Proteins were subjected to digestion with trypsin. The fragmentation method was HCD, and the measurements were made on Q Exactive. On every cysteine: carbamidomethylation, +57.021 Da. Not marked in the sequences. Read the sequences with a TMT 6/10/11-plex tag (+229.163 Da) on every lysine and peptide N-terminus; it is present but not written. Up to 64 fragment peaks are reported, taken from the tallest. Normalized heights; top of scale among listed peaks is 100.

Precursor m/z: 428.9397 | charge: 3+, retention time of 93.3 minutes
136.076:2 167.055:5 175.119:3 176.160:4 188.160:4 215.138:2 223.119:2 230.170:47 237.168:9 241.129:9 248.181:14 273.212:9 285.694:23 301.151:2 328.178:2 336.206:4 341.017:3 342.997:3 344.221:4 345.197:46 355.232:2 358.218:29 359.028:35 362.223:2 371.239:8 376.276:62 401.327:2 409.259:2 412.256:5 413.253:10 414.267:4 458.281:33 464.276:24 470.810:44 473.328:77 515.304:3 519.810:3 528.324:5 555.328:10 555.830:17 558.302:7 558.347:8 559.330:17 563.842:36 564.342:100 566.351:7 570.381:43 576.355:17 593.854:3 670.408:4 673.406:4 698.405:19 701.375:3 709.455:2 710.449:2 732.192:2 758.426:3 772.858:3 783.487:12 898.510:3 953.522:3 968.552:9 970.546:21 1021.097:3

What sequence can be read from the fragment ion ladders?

Precursor: m/z 428.9397; charge: 3+; neutral mass: 1283.797 Da.

y series, C-terminal end first, starting from the mass of water plus a proton (19.018):
y1 376.276: +357.258 = K(+229.16)
y2 473.328: +97.052 = P
y3 570.381: +97.053 = P
Gap between the last y ion and the whole peptide (MH+): 714.42 = a gap, left open

With a proton (1.007) as the starting point, the b ladder from the N-terminus reads:
b1 345.197: +344.190 = D with the terminal +229.16
b2 458.281: +113.084 = L/I
b3 559.330: +101.049 = T

Between the cleavages of b 559.330 and y 570.381, by the precursor mass: 156.10 = R

The peptide that matches is DITRPPK, with a calculated mass of 1283.797 Da. Note that the steps do not separate L from I.

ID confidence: 99%
Peak annotations: 215.14 [internal-IT]; 230.17 [cleaved tag]; 237.17 [y2++]; 285.69 [y3++]; 345.20 [b1]; 355.23 [y4-NH3++]; 358.22 [b4++]; 371.24 [internal-ITR]; 376.28 [y1]; 414.27 [y5++]; 458.28 [b2]; 470.81 [y6++]; 473.33 [y2]; 559.33 [b3]; 570.38 [y3]; 698.41 [b4-NH3]; 709.46 [y4-NH3]